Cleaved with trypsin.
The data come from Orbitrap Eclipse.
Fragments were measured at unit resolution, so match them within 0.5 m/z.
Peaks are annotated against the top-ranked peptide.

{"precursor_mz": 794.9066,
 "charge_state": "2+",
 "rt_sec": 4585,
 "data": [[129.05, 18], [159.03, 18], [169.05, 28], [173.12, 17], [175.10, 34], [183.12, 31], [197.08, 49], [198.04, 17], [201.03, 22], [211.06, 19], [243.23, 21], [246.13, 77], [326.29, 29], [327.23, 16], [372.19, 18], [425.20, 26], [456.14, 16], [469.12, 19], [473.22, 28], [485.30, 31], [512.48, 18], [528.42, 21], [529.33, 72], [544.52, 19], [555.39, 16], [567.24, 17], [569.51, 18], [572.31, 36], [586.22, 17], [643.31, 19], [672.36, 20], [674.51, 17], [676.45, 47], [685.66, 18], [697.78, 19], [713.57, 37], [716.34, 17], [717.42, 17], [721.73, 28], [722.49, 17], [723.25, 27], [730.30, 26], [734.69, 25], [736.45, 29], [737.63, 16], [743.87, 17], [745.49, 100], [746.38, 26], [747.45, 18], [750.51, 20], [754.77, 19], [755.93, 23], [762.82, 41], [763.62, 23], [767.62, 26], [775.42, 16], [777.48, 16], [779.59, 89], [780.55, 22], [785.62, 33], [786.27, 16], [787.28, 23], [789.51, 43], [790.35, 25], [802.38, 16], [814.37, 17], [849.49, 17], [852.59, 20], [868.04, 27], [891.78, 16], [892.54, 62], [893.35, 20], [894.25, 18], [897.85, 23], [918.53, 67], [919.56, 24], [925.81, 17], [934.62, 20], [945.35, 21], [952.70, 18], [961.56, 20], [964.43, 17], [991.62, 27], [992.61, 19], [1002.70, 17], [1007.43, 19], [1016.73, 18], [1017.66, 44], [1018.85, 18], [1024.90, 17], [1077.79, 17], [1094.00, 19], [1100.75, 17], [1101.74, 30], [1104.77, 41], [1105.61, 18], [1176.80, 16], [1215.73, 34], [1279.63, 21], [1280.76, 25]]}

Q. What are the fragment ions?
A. [(175.10, "y1+ +R"), (246.13, "y2+ +A"), (529.33, "y5+ +PAD"), (676.45, "y6+ +F"), (789.51, "y7+ +L"), (918.53, "y8+ +E"), (1017.66, "y9+ +V"), (1279.63, "y11+ +DM[+15.9949]"), (745.49, "y13++ +PI"), (197.08, "b2+ +VP"), (425.20, "b4+ +ID"), (572.31, "b5+ +M[+15.9949]"), (169.05, "a2+"), (643.31, "a6+"), (785.62, "prec-H2O++"), (790.35, "y7+ 13C"), (919.56, "y8+ 13C"), (1018.85, "y9+ 13C")]

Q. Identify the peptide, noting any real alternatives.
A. VPIDM[+15.9949]VELFPADAR
Confidence in the match: very high

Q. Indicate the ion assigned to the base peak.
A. The peak at m/z 745.49 is the ion y13++, which here means the last 13 residues (PIDMVELFPADAR), charge 2+.

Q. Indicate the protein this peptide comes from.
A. C3H1-type domain-containing protein (TGME49_247450, A0A125YQ84), residues 583 to 596.

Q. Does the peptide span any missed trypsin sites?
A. Missed sites: 0.